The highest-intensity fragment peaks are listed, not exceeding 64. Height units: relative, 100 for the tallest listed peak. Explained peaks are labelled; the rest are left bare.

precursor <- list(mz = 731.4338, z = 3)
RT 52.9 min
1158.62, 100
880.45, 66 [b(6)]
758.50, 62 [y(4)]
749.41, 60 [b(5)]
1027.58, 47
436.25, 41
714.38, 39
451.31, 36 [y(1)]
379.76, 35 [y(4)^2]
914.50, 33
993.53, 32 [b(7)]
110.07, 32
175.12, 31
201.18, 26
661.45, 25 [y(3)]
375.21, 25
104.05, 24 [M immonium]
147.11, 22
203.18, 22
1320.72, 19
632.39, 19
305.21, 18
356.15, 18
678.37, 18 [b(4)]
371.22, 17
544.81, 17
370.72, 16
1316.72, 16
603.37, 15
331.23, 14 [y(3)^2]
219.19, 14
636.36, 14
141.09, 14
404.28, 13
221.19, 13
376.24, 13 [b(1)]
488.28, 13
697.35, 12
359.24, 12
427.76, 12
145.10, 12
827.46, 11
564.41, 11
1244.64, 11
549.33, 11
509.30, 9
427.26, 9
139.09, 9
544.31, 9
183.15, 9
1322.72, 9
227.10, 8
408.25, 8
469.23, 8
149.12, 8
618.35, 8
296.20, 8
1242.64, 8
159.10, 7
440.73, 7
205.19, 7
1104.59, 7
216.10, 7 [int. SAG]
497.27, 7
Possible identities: {"[iTRAQ8plex]-ASTNAMLISAGLPPLK[iTRAQ8plex]": "very high"}
Modified residues: an iTRAQ 8-plex tag on the N-terminus and an iTRAQ 8-plex tag on K16 | Elemental formula: C84[13C]14H170N24[15N]2O27S | Matched intensity: 30% | Bonds covered: 8 of 15 | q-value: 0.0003

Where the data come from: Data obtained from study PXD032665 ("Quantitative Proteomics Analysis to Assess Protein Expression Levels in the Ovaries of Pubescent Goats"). The sample was taken from Capra hircus. Sample details: strain: Anhui white goat; material: ovary; itraq mix: prepubertal and pubertal ovaries. The sample was digested using trypsin. Spectra were acquired on Q Exactive HF.